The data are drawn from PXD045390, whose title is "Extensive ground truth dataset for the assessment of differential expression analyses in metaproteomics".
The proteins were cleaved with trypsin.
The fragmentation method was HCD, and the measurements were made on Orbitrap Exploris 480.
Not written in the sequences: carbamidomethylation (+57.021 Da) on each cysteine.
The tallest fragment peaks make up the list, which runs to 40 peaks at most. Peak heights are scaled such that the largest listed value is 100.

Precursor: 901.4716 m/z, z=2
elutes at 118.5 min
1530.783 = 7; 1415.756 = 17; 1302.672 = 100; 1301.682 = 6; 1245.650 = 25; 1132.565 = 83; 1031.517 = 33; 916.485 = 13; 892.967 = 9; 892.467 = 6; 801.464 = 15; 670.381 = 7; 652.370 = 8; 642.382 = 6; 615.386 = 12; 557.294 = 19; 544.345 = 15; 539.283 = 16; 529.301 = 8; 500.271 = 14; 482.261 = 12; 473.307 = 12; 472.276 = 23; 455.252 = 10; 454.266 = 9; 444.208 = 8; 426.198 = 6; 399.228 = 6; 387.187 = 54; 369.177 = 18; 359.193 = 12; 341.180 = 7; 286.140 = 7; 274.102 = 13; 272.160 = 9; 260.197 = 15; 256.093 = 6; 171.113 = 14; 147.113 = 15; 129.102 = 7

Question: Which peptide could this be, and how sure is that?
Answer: IGTDLGLTN(deam)DWAANVIK - 99%

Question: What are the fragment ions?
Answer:
129.102	y1-H2O
147.113	y1
171.113	b2
256.093	internal-GTD-H2O
260.197	y2
272.160	b3
274.102	internal-GTD
286.140	internal-DLG
359.193	a4
369.177	b4-H2O
387.187	b4
399.228	internal-DLGL
472.276	a5
473.307	y4
482.261	b5-H2O
500.271	b5
529.301	a6
539.283	b6-H2O
544.345	y5
557.294	b6
615.386	y6
642.382	a7
652.370	b7-H2O
670.381	b7
801.464	y7
892.467	precursor-H2O++
892.967	precursor-NH3++
916.485	y8
1031.517	y9
1132.565	y10
1245.650	y11
1302.672	y12
1415.756	y13
1530.783	y14

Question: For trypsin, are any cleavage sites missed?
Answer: No.